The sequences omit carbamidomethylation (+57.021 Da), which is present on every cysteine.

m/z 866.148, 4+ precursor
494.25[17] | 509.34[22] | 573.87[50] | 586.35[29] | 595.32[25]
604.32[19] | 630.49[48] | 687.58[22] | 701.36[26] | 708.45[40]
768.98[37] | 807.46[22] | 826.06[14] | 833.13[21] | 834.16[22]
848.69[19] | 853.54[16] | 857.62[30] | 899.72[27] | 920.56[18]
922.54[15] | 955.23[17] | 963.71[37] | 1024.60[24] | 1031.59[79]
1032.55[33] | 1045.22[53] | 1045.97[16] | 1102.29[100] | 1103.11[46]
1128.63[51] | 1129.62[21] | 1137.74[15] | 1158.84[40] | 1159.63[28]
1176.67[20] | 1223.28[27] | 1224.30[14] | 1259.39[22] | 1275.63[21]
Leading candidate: GHHEVGSGGQAEINYQFNSLLHAADDM(+31.99)QLYK (0.30); else none of these (0.70)
Neutral mass: 3460.563 Da
Peak labels:
494.25[17] <none> | 509.34[22] <b11++> | 573.87[50] <b12++> | 586.35[29] <none> | 595.32[25] <none>
604.32[19] <none> | 630.49[48] <b13++> | 687.58[22] <b14++> | 701.36[26] <none> | 708.45[40] <none>
768.98[37] <b15++> | 807.46[22] <none> | 826.06[14] <y14++> | 833.13[21] <b16++> | 834.16[22] <none>
848.69[19] <none> | 853.54[16] <none> | 857.62[30] <none> | 899.72[27] <y15++> | 920.56[18] <none>
922.54[15] <none> | 955.23[17] <none> | 963.71[37] <y16++ or b18++> | 1024.60[24] <none> | 1031.59[79] <none>
1032.55[33] <none> | 1045.22[53] <y17++> | 1045.97[16] <none> | 1102.29[100] <y18++> | 1103.11[46] <none>
1128.63[51] <none> | 1129.62[21] <none> | 1137.74[15] <none> | 1158.84[40] <y19++> | 1159.63[28] <none>
1176.67[20] <none> | 1223.28[27] <y20++> | 1224.30[14] <none> | 1259.39[22] <b13+ or b24++> | 1275.63[21] <none>

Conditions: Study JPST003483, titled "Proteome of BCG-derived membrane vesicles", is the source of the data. The sample was prepared from Mycobacterium tuberculosis variant bovis BCG. Experimental condition: strain: BCG; material: membrane vesicles; extract: SDS-PAGE in-gel tryptic digest. The sample was digested using trypsin. MS used: LTQ Orbitrap Velos Pro. Expect fragment mass errors of up to 0.5 m/z.